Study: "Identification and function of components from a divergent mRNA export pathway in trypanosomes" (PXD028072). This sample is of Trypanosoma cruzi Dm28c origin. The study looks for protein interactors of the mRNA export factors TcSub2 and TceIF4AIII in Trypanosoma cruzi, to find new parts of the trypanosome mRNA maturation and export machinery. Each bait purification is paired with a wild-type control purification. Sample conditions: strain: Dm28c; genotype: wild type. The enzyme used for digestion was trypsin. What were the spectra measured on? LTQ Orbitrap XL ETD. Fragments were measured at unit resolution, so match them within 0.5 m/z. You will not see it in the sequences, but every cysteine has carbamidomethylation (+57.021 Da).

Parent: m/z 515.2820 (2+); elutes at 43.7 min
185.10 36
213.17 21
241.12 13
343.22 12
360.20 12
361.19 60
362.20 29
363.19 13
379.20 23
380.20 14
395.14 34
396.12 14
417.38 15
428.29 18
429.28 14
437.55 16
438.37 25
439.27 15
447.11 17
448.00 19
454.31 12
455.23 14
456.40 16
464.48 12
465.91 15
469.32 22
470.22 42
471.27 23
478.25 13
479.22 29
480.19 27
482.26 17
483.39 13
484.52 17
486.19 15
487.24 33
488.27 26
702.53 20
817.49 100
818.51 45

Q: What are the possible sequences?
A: VLDGDILER
Confidence in the match: 0.95

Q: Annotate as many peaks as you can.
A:
417.38  y3
702.53  y6
817.49  y7
465.91  y8(2+)
213.17  b2
482.26  b5-H2O
185.10  a2
818.51  y7 M+1

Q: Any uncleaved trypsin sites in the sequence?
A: It has none.

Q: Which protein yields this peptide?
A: Uncharacterized protein (TCDM_11268, V5AKG4), residues 123 to 131.

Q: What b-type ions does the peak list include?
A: b2.